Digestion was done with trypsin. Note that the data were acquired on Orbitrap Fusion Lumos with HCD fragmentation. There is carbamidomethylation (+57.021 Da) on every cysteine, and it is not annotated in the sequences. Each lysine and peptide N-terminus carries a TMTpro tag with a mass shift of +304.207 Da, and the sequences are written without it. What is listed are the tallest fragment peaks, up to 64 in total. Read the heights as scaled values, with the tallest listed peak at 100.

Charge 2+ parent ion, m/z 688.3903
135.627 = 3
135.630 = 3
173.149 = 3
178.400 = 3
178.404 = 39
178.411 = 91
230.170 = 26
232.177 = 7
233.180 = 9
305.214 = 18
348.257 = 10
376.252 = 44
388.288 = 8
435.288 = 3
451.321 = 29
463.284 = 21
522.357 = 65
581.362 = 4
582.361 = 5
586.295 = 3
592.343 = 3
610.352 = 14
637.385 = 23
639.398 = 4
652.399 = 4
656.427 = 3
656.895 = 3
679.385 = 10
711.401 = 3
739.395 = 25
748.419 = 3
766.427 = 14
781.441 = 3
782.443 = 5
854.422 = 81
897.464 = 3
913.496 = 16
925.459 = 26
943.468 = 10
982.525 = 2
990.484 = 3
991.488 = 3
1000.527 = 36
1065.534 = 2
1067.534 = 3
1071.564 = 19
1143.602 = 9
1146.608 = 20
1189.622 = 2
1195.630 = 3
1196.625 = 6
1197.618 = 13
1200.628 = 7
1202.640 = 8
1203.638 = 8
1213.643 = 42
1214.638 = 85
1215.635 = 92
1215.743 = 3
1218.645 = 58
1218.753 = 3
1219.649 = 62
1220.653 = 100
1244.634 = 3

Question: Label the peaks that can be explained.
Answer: y1 +K 451.321, y2 +A 522.357, y3 +D 637.385, y4 +E 766.427, y5 +F 913.496, y6 +S 1000.527, b1 +A 376.252, b2 +S 463.284, b3 +F 610.352, b4 +E 739.395, b5 +D 854.422, b6 +A 925.459, y4-H2O 748.419, y6-H2O 982.525, b3-H2O 592.343, a1 348.257, a2 435.288, a3 582.361, a4 711.401, a6 897.464, prec-H2O²⁺ 679.385, whole tag 305.214

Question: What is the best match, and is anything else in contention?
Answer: ASFEDAK [high, 99%]